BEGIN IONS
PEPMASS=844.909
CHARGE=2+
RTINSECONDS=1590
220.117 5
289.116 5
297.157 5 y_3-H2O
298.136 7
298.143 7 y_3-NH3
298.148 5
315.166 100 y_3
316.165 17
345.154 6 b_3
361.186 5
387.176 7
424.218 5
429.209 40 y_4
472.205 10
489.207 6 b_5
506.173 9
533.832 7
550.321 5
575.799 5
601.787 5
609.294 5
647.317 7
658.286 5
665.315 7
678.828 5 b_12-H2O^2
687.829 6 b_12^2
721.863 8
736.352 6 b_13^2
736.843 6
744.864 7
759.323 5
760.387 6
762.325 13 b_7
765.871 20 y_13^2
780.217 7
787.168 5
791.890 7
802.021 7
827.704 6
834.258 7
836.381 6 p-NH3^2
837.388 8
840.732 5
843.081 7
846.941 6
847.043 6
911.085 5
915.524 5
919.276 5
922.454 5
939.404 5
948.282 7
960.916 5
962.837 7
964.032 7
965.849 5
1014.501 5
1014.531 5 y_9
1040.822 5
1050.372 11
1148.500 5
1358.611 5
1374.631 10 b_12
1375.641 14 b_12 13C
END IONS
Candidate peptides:
- SAWGSWSKEQLNPQA - 0.99
Modified residues: none
Formula: C75H109N21O24
Monoisotopic mass: 1687.7954 Da
Bond coverage: 8 of 14
Species: Mus musculus

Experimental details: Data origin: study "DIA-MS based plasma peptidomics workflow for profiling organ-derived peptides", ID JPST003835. The sample originates from Mus musculus. Conditions of this sample: material: cerebellum; extract: endogenous peptide extract. No protease digestion was performed before the peptides were measured. Which instrument? timsTOF HT.